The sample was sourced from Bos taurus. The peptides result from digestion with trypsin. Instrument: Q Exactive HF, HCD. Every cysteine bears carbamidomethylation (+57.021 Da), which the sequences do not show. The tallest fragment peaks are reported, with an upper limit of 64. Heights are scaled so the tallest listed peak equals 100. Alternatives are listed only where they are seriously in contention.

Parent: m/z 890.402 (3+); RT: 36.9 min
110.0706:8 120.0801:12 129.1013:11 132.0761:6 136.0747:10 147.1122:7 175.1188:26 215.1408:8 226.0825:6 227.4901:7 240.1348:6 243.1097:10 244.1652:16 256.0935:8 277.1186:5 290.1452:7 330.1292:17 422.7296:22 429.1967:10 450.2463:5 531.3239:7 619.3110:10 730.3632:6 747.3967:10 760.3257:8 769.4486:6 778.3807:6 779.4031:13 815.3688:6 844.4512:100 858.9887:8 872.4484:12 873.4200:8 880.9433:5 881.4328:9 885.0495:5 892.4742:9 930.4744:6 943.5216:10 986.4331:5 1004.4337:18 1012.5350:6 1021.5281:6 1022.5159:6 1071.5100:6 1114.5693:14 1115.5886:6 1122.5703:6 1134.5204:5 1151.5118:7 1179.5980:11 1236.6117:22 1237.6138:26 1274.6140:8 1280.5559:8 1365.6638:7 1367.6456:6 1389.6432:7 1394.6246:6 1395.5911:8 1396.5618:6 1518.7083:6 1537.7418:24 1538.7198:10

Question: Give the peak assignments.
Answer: 175.12 = y1 +R | 290.15 = y2 +D | 531.32 = y4 +LK | 747.40 = y6 +SE | 844.45 = y7 +P | 422.73 = y7++ | 943.52 = y8 +V | 1274.61 = y11 +CGN | 1389.64 = y12 +D | 1134.52 = y19++ | 1004.43 = b9 | 1151.51 = b10 +F | 1280.56 = b11 +E | 730.36 = y6-NH3 | 256.09 = b3-H2O | 986.43 = b9-H2O | 277.12 = int. FE | 120.08 = Imm-F

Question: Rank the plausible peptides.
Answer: DSAQKDDMIFEDCGNVPSELKDR (0.99)

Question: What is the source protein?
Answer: Sodium/potassium-transporting ATPase subunit beta (ATP1B1, G3MWR4), residues 114 to 136.

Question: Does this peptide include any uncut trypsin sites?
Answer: Missed cleavages: 2; C-terminal to K5 and K21.

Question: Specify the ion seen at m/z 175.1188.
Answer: m/z 175.1188 is due to y1, that is, the last residue (R), charge 1+.

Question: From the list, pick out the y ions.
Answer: y1, y2, y4, y6, y7, y8, y11, y12 and y19.